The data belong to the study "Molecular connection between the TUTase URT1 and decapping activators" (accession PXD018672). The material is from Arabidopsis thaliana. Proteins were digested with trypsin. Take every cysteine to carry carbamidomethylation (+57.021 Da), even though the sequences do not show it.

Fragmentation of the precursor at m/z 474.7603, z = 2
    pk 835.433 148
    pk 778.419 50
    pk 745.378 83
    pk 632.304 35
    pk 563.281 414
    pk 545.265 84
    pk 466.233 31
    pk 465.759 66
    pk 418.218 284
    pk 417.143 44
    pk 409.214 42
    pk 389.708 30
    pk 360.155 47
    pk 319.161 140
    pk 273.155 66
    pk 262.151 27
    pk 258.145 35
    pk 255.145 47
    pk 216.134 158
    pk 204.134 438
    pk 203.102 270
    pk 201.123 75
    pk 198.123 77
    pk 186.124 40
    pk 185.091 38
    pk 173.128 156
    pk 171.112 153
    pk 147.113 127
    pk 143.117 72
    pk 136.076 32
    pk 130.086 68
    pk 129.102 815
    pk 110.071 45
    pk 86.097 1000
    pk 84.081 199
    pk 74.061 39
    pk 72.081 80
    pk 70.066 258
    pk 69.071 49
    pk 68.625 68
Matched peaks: 147.11 = y1 +K, 204.13 = y2 +G, 319.16 = y3 +N(deam), 466.23 = y4 +F, 563.28 = y5 +P, 778.42 = y7 +SK, 389.71 = y7^2+, 835.43 = y8 +G, 418.22 = y8^2+, 171.11 = b2 +IG, 258.15 = b3 +S, 745.38 = b7, 129.10 = y1-18, 130.09 = y1-17, 186.12 = y2-18, 409.21 = y8-18^2+, 143.12 = a2, 465.76 = precursor-18^2+, 198.12 = int SK-18, 216.13 = int SK, 255.15 = int GSK-18, 273.16 = int GSK, 360.16 = int PFN(deam), 70.07 = imm. P, 84.08 = imm. K-17, 86.10 = imm. L/I
Leading candidate: IGSKPFN(deam)GK (prob. 99%)
PTMs: deamidation on N7 | Elemental formula: C43H69N11O13 | Monoisotopic mass: 947.5076 Da | Precursor neutral mass: 947.506 Da | Order not fixed by the main ion series: none